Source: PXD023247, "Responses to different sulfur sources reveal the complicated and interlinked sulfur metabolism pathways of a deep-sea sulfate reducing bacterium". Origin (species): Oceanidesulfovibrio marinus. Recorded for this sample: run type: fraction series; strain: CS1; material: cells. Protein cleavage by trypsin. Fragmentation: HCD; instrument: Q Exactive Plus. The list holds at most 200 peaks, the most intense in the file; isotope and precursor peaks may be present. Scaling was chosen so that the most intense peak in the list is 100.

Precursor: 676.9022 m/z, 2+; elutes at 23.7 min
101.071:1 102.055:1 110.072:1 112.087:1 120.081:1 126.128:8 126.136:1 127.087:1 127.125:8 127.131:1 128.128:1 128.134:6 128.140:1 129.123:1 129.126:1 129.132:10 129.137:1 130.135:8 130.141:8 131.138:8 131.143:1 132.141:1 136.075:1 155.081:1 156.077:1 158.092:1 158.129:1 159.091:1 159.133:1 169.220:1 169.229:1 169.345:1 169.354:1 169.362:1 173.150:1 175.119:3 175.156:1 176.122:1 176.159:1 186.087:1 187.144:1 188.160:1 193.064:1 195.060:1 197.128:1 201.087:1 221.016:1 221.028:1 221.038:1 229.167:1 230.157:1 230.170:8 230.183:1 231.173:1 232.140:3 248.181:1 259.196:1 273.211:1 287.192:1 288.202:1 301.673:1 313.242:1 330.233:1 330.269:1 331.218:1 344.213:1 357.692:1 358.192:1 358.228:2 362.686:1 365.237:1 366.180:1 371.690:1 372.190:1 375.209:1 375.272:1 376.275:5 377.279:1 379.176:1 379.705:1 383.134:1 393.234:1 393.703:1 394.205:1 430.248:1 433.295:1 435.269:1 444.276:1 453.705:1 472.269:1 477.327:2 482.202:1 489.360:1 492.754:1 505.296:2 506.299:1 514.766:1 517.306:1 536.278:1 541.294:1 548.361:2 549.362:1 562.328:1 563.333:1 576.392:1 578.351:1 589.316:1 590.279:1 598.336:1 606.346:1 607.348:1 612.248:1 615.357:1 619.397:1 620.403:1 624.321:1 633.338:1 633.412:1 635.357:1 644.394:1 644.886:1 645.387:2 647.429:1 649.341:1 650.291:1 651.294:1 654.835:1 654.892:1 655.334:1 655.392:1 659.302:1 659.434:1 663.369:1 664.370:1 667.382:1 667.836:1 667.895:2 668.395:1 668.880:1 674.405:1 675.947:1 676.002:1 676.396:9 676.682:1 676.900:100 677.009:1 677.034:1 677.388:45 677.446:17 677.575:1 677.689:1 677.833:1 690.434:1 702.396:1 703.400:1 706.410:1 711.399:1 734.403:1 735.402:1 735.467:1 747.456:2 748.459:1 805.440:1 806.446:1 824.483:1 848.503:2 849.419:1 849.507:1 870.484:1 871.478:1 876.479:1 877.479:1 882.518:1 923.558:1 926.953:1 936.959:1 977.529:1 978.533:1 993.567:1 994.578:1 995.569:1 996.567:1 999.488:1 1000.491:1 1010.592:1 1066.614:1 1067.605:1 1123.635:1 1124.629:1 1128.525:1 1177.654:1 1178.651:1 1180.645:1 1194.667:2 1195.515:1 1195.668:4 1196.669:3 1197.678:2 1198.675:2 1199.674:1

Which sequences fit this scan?
(tmt)-GAFTGAAATK(tmt) (confidence 99%)

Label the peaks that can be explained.
676.900 → p(2+)
129.132 → reporter ion
126.128 → reporter ion
127.125 → reporter ion
130.135 → reporter ion
131.138 → reporter ion
130.141 → reporter ion
230.170 → cleaved tag
128.134 → reporter ion
376.275 → y1
358.228 → b2
505.296 → b3
548.361 → y3
667.895 → p-18(2+)
747.456 → y6
848.503 → y7
477.327 → y2
734.403 → b6
606.346 → b4
619.397 → y4
287.192 → b1
995.569 → y8
805.440 → b7
668.395 → p-18(2+) isotope
330.233 → a2
876.479 → b8
663.369 → b5
977.529 → b9
129.137 → reporter ion
690.434 → y5
231.173 → cleaved tag isotope
877.479 → b8 isotope
377.279 → y1 isotope
127.131 → reporter ion
128.128 → reporter ion
120.081 → immonium F
506.299 → b3 isotope
748.459 → y6 isotope
1066.614 → y9
259.196 → a1
849.507 → y7 isotope
735.402 → b6 isotope
129.126 → reporter ion
706.410 → a6
578.351 → a4
996.567 → y8 isotope
549.362 → y3 isotope
806.446 → b7 isotope
664.370 → b5 isotope
978.533 → b9 isotope
607.348 → b4 isotope
131.143 → reporter ion
620.403 → y4 isotope
132.141 → reporter ion isotope
126.136 → reporter ion
128.140 → reporter ion